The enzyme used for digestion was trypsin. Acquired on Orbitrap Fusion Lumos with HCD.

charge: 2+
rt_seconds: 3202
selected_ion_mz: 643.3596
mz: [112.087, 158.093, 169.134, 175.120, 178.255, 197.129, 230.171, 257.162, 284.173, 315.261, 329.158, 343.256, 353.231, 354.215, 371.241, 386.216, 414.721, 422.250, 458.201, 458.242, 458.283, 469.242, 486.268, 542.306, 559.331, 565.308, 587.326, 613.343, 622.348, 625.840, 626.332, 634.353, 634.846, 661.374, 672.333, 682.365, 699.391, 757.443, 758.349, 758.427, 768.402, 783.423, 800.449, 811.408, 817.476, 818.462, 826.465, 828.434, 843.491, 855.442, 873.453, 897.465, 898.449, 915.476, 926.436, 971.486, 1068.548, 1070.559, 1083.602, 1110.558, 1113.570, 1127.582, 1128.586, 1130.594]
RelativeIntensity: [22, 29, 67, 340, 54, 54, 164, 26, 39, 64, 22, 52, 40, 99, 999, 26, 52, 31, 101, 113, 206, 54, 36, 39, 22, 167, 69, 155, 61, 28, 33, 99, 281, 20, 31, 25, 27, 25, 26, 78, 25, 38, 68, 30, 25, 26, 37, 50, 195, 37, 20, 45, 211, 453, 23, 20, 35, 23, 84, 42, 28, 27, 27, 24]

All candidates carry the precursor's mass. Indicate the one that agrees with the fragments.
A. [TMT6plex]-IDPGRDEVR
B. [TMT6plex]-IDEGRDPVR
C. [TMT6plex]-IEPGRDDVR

Answer B: [TMT6plex]-IDEGRDPVR. Number of matched b and y ions: 5 for A, 12 for B and 2 for C.

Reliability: 99%
Identified fragments: imm. R-NH3 (112.087) | y1-NH3 (158.093) | int(PV-CO) (169.134) | y1 (175.120) | int(PV) (197.129) | tag ion (230.171) | y2-NH3 (257.162) | a1 (315.261) | int(GRD) (329.158) | b1 (343.256) | y3-H2O (353.231) | y3-NH3 (354.215) | y3 (371.241) | y7^2+ (414.721) | int(DEGR) (458.201) | b6^2+ (458.242) | b2 (458.283) | y4-NH3 (469.242) | y4 (486.268) | a3 (559.331) | b3 (587.326) | b4-H2O (626.332) | p-H2O^2+ (634.353) | p-NH3^2+ (634.846) | y6-NH3 (682.365) | y6 (699.391) | b5-NH3 (783.423) | b5 (800.449) | y7-NH3 (811.408) | y7 (828.434) | b6-H2O (897.465) | b6-NH3 (898.449) | b6 (915.476) | y8-NH3 (926.436)